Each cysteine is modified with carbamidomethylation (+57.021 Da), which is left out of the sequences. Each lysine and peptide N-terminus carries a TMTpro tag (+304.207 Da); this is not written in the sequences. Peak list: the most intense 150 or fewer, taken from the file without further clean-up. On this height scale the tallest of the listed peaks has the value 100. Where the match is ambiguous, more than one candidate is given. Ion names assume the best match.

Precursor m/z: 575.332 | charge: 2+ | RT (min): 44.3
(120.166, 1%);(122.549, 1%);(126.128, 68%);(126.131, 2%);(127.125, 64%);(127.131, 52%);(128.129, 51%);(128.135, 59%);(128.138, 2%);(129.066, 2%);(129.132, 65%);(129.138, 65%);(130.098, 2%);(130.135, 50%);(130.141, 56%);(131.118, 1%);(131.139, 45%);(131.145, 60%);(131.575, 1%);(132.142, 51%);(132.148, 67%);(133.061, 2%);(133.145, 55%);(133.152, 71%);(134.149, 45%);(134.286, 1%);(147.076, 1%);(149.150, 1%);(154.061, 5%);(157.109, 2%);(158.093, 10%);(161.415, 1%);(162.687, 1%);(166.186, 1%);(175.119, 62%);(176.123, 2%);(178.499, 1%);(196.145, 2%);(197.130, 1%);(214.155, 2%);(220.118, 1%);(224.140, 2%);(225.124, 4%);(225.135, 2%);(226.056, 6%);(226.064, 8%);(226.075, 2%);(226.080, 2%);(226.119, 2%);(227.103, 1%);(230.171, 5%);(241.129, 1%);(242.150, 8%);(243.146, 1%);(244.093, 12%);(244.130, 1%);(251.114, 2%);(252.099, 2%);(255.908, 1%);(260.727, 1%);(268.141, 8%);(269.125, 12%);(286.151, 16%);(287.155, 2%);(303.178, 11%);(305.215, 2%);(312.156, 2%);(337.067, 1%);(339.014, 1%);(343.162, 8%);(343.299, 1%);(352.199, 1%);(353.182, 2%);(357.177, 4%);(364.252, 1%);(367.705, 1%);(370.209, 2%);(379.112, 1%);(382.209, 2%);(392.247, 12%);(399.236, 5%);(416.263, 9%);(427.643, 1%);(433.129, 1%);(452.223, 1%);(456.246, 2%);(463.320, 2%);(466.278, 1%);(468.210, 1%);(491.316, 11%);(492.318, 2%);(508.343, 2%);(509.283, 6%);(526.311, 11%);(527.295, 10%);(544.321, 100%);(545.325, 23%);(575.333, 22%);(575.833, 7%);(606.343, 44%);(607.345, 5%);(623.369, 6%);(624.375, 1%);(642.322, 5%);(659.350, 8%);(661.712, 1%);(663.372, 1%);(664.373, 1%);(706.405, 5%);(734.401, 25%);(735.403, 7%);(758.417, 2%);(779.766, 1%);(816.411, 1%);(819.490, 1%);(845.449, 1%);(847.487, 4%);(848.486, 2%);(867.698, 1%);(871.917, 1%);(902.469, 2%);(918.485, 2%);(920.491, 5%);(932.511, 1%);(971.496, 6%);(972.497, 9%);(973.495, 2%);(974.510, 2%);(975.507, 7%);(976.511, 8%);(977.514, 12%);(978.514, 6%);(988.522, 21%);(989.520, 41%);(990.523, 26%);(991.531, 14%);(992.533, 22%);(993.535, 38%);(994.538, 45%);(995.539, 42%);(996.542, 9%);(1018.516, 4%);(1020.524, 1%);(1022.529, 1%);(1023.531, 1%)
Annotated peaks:
175.119,y1
303.178,y2
416.263,y3
544.321,y4
659.350,y5
758.417,y6
392.247,b1
491.316,b2
606.343,b3
734.401,b4
847.487,b5
157.109,y1-H2O
158.093,y1-NH3
286.151,y2-NH3
399.236,y3-NH3
526.311,y4-H2O
527.295,y4-NH3
642.322,y5-NH3
364.252,a1
463.320,a2
706.405,a4
819.490,a5
575.333,prec(2+)
214.155,int QL-CO
242.150,int QL
244.093,int DQ
343.162,int VDQ
357.177,int DQL
370.209,int QLQ
456.246,int VDQL
305.215,whole tag
126.128,reporter
126.131,reporter
127.125,reporter
127.131,reporter
128.129,reporter
128.135,reporter
128.138,reporter
129.132,reporter
129.138,reporter
130.135,reporter
130.141,reporter
131.139,reporter
131.145,reporter
132.142,reporter
132.148,reporter
133.145,reporter
133.152,reporter
134.149,reporter
176.123,y1 iso1
287.155,y2-NH3 iso1
492.318,b2 iso1
545.325,y4 iso1
575.833,prec(2+) iso1
607.345,b3 iso1
735.403,b4 iso1
848.486,b5 iso1
Peptide: SVDQLQR
Posterior probability: 99%
Theoretical neutral mass: 1148.6474 Da; Explained intensity: 75%; Bonds covered: 6 of 6; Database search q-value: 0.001; Protein match: 55 kDa erythrocyte membrane protein (Mpp1, Q6F6B2); Observed mass: 1148.649 Da

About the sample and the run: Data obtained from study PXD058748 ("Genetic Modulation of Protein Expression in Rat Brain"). Source species: Rattus norvegicus. Enzymatic digestion was performed using trypsin. Fragmentation by HCD; spectra measured on Orbitrap Fusion.